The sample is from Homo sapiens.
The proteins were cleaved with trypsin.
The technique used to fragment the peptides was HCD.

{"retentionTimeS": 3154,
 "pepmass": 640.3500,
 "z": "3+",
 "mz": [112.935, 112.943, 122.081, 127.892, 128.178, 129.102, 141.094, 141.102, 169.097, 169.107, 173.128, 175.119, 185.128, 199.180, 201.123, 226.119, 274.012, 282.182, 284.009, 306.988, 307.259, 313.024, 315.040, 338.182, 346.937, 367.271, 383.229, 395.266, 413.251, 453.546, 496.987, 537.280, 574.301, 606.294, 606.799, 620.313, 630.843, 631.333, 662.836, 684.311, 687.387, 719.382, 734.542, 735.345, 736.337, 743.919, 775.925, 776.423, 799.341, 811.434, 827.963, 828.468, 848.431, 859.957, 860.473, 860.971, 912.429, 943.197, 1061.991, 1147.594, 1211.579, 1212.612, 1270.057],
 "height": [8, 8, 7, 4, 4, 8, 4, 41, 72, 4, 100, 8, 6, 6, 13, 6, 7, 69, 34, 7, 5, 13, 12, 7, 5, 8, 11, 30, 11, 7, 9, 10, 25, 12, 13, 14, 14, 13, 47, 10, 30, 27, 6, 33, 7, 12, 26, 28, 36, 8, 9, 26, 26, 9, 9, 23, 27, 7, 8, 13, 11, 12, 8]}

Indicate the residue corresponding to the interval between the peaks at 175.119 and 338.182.
gap=163.063; residue=tyrosine (Y); residue mass=163.063

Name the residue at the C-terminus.
R (arginine).

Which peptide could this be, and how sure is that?
SIPALLLGNKLDM[+15.9949]AQYR [almost certain]

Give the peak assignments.
173.128 a2, 175.119 y1, 201.123 b2, 282.182 internal IPA, 338.182 y2, 395.266 internal IPAL, 413.251 internal LGNK, 537.280 y4, 606.294 y10(2+), 606.799 y10(2+)+i, 620.313 y5-64, 662.836 y11(2+), 684.311 y5, 719.382 y12(2+), 735.345 y6-64, 743.919 y13-64(2+), 775.925 y13(2+), 776.423 y13(2+)+i, 799.341 y6, 811.434 y14(2+), 827.963 y15-64(2+), 848.431 y7-64, 859.957 y15(2+), 912.429 y7, 1211.579 y10